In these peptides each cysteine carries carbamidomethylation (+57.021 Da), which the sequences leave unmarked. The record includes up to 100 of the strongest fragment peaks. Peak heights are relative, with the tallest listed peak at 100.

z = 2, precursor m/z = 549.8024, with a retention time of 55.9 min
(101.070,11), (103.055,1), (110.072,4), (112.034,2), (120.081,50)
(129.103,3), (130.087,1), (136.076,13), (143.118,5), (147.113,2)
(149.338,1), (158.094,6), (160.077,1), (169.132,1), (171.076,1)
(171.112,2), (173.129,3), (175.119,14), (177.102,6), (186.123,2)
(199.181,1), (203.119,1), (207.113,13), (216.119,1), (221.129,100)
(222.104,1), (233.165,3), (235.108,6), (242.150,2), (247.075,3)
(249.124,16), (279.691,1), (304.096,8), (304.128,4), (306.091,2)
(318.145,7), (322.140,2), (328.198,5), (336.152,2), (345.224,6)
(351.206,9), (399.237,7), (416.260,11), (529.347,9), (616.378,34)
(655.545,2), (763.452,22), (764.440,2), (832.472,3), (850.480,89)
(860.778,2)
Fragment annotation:
175.12 → y1
345.22 → y3
416.26 → y4
529.35 → y5
616.38 → y6
763.45 → y7
850.48 → y8
249.12 → b2
336.15 → b3
158.09 → y1-NH3
328.20 → y3-NH3
399.24 → y4-NH3
832.47 → y8-H2O
318.15 → b3-H2O
221.13 → a2
143.12 → internal GL-CO
171.11 → internal GL
207.11 → internal FS-CO
235.11 → internal FS
242.15 → internal IAG
304.13 → internal SFS-H2O
322.14 → internal SFS
120.08 → imm(F)
Best candidate: TFSFSIAGLR (confidence 99%)
Mods: none
Formula: C51H79N13O14
Monoisotopic mass: 1097.5869 Da
Error: +3.0 ppm
Explained intensity: 82%
Protein: ABC transporter permease (TPE_2478, S5ZWY4)
Residues whose order the peaks leave open: T1-F2, G8-L9

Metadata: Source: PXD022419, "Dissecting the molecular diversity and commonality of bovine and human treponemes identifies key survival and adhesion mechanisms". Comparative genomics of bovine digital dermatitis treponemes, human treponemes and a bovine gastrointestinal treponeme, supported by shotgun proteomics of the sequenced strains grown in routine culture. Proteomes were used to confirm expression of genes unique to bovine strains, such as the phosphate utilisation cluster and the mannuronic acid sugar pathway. Experimental condition: organism: Treponema pedis; material: cell pellet. Enzyme: trypsin. Note that the instrument was Q Exactive.